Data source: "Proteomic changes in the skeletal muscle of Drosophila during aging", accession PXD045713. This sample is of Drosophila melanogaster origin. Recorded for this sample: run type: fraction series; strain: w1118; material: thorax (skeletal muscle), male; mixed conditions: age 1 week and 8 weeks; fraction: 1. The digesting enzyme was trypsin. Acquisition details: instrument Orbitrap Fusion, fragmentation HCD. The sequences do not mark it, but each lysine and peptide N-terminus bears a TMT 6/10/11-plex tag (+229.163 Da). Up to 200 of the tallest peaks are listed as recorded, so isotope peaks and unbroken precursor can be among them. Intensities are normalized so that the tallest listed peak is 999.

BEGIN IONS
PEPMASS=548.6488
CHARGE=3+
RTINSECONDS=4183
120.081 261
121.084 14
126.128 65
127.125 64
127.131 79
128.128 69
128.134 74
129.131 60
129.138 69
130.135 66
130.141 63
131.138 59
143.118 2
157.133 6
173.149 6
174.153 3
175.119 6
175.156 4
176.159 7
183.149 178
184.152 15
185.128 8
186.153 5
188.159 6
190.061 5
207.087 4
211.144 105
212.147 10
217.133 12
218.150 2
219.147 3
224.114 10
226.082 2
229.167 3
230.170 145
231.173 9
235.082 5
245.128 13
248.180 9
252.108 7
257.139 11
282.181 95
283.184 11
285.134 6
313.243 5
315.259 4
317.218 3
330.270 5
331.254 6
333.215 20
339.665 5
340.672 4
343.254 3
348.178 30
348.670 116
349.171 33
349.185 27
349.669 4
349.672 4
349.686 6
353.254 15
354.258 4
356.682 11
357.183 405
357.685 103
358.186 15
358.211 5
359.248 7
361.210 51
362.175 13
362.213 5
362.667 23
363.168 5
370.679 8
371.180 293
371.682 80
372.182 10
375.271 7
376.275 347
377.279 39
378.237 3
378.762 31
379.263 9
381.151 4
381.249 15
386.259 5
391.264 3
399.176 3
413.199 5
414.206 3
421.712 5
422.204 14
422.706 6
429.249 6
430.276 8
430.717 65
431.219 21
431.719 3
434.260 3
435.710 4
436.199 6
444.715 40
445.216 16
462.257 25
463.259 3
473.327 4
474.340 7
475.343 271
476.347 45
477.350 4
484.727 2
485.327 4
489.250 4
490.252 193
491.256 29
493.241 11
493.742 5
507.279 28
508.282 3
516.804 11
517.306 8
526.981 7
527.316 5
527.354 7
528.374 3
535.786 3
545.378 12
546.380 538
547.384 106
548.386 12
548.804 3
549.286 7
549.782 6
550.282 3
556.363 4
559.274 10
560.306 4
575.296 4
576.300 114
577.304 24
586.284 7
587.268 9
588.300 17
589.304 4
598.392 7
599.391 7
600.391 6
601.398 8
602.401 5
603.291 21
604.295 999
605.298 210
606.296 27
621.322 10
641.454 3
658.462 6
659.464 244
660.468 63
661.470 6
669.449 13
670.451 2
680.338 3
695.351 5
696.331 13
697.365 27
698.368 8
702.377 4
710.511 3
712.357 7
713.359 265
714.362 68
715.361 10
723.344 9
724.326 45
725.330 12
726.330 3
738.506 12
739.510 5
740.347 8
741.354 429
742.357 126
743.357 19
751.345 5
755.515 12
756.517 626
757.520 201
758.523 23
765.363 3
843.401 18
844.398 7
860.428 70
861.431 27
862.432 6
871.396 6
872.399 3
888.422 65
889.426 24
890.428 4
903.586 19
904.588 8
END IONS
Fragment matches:
m/z 120.081: Imm-F
m/z 121.084: Imm-F isotope
m/z 126.128: tag reporter
m/z 127.125: tag reporter
m/z 127.131: tag reporter
m/z 128.128: tag reporter
m/z 128.134: tag reporter
m/z 129.131: tag reporter
m/z 129.138: tag reporter
m/z 130.135: tag reporter
m/z 130.141: tag reporter
m/z 131.138: tag reporter
m/z 157.133: int. LA-CO
m/z 183.149: int. PL-CO
m/z 184.152: int. PL-CO isotope
m/z 185.128: int. LA
m/z 211.144: int. PL
m/z 212.147: int. PL isotope
m/z 217.133: int. FP-CO
m/z 224.114: int. NH-CO
m/z 230.170: cleaved tag
m/z 231.173: cleaved tag isotope
m/z 245.128: int. FP
m/z 252.108: int. NH
m/z 257.139: int. HF-CO
m/z 282.181: int. PLA
m/z 283.184: int. PLA isotope
m/z 285.134: int. HF
m/z 333.215: a(1)
m/z 358.211: int. FPL
m/z 359.248: y(1)-NH3
m/z 361.210: b(1)
m/z 362.175: b(4)-H2O++
m/z 362.213: b(1) isotope
m/z 362.667: b(4)-NH3++
m/z 363.168: b(4)-NH3++ isotope
m/z 371.180: b(4)++
m/z 371.682: b(4)++ isotope
m/z 372.182: b(4)++ 2nd isotope
m/z 376.275: y(1)
m/z 377.279: y(1) isotope
m/z 378.762: y(5)++
m/z 379.263: y(5)++ isotope
m/z 381.151: int. ENH
m/z 381.249: int. PLAV
m/z 399.176: int. NHF
m/z 429.249: int. FPLA
m/z 435.710: b(5)-H2O++
m/z 436.199: b(5)-NH3++
m/z 444.715: b(5)++
m/z 445.216: b(5)++ isotope
m/z 462.257: a(2)
m/z 463.259: a(2) isotope
m/z 475.343: y(2)
m/z 476.347: y(2) isotope
m/z 477.350: y(2) 2nd isotope
m/z 484.727: b(6)-NH3++
m/z 490.252: b(2)
m/z 491.256: b(2) isotope
m/z 493.241: b(6)++
m/z 493.742: b(6)++ isotope
m/z 528.374: y(3)-H2O
m/z 546.380: y(3)
m/z 547.384: y(3) isotope
m/z 548.386: y(3) 2nd isotope
m/z 576.300: a(3)
m/z 577.304: a(3) isotope
m/z 586.284: b(3)-H2O
m/z 587.268: b(3)-NH3
m/z 604.295: b(3)
m/z 605.298: b(3) isotope
m/z 641.454: y(4)-H2O
m/z 659.464: y(4)
m/z 660.468: y(4) isotope
m/z 661.470: y(4) 2nd isotope
m/z 713.359: a(4)
m/z 714.362: a(4) isotope
m/z 715.361: a(4) 2nd isotope
m/z 723.344: b(4)-H2O
m/z 724.326: b(4)-NH3
m/z 725.330: b(4)-NH3 isotope
m/z 726.330: b(4)-NH3 2nd isotope
m/z 741.354: b(4)
m/z 742.357: b(4) isotope
m/z 743.357: b(4) 2nd isotope
m/z 756.517: y(5)
m/z 757.520: y(5) isotope
m/z 758.523: y(5) 2nd isotope
m/z 860.428: a(5)
m/z 861.431: a(5) isotope
m/z 862.432: a(5) 2nd isotope
m/z 871.396: b(5)-NH3
m/z 872.399: b(5)-NH3 isotope
m/z 888.422: b(5)
m/z 889.426: b(5) isotope
m/z 890.428: b(5) 2nd isotope
m/z 903.586: y(6)
m/z 904.588: y(6) isotope
Peptide call: MENHFPLAVK
How sure: 0.99
Runners-up: none close
Precursor error: -1.5 ppm | Explained intensity: 84% | Bond coverage: 9 of 9 | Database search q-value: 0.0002 | Protein's organism: Drosophila melanogaster | Measured neutral mass: 1642.925 Da